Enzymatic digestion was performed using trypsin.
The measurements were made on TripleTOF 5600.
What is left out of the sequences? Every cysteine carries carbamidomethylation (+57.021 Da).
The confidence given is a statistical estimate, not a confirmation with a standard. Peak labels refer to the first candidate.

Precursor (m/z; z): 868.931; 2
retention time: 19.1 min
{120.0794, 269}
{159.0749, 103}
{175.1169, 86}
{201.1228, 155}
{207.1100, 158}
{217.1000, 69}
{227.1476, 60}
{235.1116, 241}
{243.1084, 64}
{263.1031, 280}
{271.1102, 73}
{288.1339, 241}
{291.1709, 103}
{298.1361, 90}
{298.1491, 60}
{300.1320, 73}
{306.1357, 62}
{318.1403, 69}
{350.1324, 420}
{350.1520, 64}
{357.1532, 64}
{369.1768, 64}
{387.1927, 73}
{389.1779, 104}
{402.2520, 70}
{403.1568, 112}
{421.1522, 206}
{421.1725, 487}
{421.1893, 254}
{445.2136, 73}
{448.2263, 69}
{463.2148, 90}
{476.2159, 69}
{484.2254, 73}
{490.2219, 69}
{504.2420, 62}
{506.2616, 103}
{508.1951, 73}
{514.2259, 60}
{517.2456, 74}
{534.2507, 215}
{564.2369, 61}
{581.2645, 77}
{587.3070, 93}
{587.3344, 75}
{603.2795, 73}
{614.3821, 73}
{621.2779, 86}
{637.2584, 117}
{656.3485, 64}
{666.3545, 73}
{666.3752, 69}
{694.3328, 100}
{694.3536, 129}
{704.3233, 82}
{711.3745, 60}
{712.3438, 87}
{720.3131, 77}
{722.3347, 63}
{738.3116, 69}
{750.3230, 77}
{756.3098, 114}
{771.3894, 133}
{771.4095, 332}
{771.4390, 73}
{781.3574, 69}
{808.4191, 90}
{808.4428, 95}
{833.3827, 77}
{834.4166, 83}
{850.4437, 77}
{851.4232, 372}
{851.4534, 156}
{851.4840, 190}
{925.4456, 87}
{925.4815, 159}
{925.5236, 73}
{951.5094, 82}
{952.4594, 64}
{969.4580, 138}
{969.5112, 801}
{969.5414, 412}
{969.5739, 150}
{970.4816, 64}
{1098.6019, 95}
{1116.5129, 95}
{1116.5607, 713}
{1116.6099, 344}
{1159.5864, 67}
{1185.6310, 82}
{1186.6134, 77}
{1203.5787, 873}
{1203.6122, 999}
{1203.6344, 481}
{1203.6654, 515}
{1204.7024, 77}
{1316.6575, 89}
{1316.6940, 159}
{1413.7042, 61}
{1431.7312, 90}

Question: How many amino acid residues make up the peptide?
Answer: Peptide length = 16 residues.

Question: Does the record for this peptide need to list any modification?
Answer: No modification to report.

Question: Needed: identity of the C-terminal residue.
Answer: The residue is arginine (R).

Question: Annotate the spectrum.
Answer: 120.0794 is immonium F, 159.0749 is b2, 175.1169 is y1, 288.1339 is b3-H2O, 300.1320 is internal GQN, 350.1324 is internal SFD, 402.2520 is y3, 403.1568 is b4-H2O, 421.1725 is b4, 463.2148 is internal SFDI, 506.2616 is a5, 534.2507 is b5, 581.2645 is internal PPSGQN, 587.3344 is y5, 603.2795 is b6-H2O, 621.2779 is b6, 656.3485 is y6-H2O, 771.4095 is y7, 850.4437 is y8-H2O, 851.4232 is y8-NH3, 951.5094 is y9-H2O, 969.5112 is y9, 1116.5607 is y10, 1203.6122 is y11, 1316.6940 is y12, 1413.7042 is y13-H2O, 1431.7312 is y13

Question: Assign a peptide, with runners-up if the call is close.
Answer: ASFDISFTPPSGQNIR - 99%

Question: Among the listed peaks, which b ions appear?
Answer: b2, b4, b5 and b6.

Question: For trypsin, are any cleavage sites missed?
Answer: No.